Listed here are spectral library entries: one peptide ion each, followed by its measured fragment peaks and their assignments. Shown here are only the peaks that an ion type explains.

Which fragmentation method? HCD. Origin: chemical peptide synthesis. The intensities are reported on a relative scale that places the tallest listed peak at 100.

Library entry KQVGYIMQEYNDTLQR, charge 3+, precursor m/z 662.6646
112.087	6	immonium R-NH3
120.081	20	b2-H2O++
136.076	100	immonium Y
158.093	8	y1-NH3
175.119	51	y1
228.135	5	internal QV
239.150	9	b2-H2O
240.134	11	b2-NH3
242.151	8	internal LQ
257.161	9	b2
260.108	14	internal MQ
278.114	6	internal YN
286.151	18	y2-NH3
303.178	17	y2
320.161	11	internal VGY
334.177	11	internal GYI
338.219	5	b3-H2O
356.229	8	b3
389.149	7	internal MQE
399.236	5	y3-NH3
416.262	16	y3
433.244	7	internal VGYI
448.223	6	internal QVGY
517.310	57	y4
548.317	6	a5
576.315	27	b5
632.336	26	y5
689.399	43	b6
729.353	10	y6-NH3
746.383	45	y6
820.445	11	b7
892.423	7	y7-NH3
909.443	34	y7
1020.478	7	y8-H2O
1038.486	24	y8
1149.516	8	y9-NH3
1166.552	7	y9
Est. probability: 99%

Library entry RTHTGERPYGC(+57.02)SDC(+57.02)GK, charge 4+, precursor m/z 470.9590
110.072	1	immonium H
129.102	4	y1-H2O
130.086	1	y1-NH3
133.043	3	immonium C(cam)
147.113	2	y1
198.111	6	b3++
204.135	2	y2
248.635	3	b4++
258.156	1	b2
364.165	9	y3
385.862	1	b10+++
395.215	9	b3
439.205	1	b11+++
466.456	100	prec-H2O++++
466.707	75	prec-NH3++++
479.193	2	y4
496.204	2	y13+++
506.558	4	b13+++
549.778	1	b9++
566.223	6	y5
569.280	1	b10-H2O++
578.289	4	b10++
600.249	1	y10++
658.301	3	b11++
664.773	3	y11++
693.283	18	y12++
701.816	1	b12++
726.251	2	y6
734.801	1	y13-H2O++
735.300	1	y13-NH3++
743.807	8	y13++
750.330	2	b13-H2O++
759.332	5	b13++
783.270	2	y7
Est. probability: 99%